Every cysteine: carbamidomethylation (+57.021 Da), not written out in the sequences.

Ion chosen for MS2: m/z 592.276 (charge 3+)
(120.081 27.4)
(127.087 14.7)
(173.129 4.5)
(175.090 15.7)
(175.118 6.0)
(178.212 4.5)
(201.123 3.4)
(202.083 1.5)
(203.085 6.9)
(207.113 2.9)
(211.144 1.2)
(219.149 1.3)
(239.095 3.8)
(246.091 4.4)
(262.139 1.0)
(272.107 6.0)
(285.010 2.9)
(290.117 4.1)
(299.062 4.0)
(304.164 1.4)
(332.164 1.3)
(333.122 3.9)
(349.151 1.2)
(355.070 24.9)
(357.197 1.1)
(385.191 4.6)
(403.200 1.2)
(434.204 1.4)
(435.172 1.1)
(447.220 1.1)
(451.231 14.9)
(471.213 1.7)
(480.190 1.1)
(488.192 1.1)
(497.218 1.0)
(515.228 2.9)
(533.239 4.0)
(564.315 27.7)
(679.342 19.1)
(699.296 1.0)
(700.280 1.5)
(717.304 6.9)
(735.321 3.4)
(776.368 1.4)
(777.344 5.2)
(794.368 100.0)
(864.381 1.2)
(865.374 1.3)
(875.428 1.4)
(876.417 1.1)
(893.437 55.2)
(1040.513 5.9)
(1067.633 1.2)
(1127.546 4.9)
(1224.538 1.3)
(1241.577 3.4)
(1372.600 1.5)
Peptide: AMSIMNSFVN[+0.9840]DIFER (confidence 99%)
PTMs: deamidation on N10
Chemical formula: C77H119N19O25S2
Theoretical neutral mass: 1773.8066 Da
Matched intensity: 82%
Source protein: Histone H2B (LOC118278906, A0A9R0DHW5)
Fragment assignments:
  120.081 imm F
  173.129 internal SI-CO
  175.090 a2
  175.118 y1
  201.123 internal SI
  202.083 internal NS
  203.085 b2
  246.091 internal MN
  272.107 b3-H2O
  290.117 b3
  304.164 y2
  332.164 internal MSI
  333.122 internal MNS
  349.151 internal NSF
  385.191 b4-H2O
  403.200 b4
  434.204 y3-NH3
  447.220 y7++
  451.231 y3
  480.190 internal MNSF
  564.315 y4
  679.342 y5
  717.304 b7-H2O
  735.321 b7
  776.368 y6-H2O
  777.344 y6-NH3
  794.368 y6
  864.381 b8-H2O
  865.374 b8-NH3
  875.428 y7-H2O
  876.417 y7-NH3
  893.437 y7
  1040.513 y8
  1127.546 y9
  1224.538 y10-NH3
  1241.577 y10
  1372.600 y11

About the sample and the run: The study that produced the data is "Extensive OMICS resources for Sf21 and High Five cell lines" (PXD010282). Species in the dataset: Spodoptera frugiperda and Trichoplusia ni. Recorded for this sample: strain: High Five; material: cells; extract: tryptic peptides, high pH reversed-phase prefractionated; method: MaxQuant Andromeda peak list, HCD FTMS. Enzymatic digestion was performed using trypsin. Charge deconvolution was applied to those fragments whose charge was readable.